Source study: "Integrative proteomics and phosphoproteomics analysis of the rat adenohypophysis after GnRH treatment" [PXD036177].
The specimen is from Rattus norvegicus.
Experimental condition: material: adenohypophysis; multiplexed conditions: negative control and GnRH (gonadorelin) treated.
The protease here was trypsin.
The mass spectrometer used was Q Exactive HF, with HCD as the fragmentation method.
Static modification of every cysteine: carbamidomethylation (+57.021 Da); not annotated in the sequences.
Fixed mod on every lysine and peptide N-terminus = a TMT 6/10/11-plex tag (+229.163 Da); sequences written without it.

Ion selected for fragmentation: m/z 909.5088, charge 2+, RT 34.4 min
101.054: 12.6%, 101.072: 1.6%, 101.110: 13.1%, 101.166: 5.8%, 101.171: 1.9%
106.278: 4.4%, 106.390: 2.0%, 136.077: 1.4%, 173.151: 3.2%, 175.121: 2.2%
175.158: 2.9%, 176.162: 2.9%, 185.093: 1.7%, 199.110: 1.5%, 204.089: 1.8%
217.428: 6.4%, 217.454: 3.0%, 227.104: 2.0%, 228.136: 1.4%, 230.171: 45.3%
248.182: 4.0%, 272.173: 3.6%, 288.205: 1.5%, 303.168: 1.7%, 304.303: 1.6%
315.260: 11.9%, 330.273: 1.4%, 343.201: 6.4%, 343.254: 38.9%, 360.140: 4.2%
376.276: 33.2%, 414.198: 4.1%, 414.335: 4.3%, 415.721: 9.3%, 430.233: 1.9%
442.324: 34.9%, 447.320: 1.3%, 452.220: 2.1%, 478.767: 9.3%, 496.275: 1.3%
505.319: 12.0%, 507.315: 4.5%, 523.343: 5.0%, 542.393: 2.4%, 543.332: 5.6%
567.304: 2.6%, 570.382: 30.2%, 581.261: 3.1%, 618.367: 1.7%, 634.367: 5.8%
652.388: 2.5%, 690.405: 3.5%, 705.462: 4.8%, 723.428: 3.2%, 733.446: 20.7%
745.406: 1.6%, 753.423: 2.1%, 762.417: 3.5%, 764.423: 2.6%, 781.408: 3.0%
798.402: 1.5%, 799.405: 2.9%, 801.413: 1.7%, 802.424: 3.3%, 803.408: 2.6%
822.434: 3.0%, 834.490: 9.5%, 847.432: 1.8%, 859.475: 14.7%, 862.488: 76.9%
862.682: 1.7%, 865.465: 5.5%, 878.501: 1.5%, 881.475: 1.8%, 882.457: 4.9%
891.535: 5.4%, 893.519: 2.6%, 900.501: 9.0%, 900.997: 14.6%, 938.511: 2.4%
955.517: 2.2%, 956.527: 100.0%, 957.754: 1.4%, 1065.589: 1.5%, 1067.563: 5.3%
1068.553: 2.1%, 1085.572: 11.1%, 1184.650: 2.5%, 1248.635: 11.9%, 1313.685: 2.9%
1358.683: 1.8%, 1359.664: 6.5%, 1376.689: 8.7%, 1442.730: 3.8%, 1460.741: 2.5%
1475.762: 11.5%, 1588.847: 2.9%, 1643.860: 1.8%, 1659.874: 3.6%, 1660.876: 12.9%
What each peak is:
y1 376.276
y2 505.319
y3 634.367
y4 762.417
y5 859.475
y6 956.527
y6++ 478.767
y7 1085.572
y8 1248.635
y9 1376.689
y10 1475.762
b1 343.254
b2 442.324
b3 570.382
b4 733.446
b5 862.488
b8 1184.650
b9 1313.685
b10 1442.730
y6-H2O 938.511
y7-H2O 1067.563
y7-NH3 1068.553
y9-H2O 1358.683
y9-NH3 1359.664
a1 315.260
a3 542.393
a5 834.490
prec-H2O++ 900.501
prec-NH3++ 900.997
internal EP-CO 199.110
internal EP 227.104
internal VQ 228.136
internal PPQEE 581.261
imm(Q) 101.072
imm(Y) 136.077
intact tag 230.171
Possible peptides:
1. LVQYEPPQEEK (firm)
Mass error: +3.0 ppm
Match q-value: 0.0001
Species: Rattus norvegicus
Neutral mass: 1817.003 Da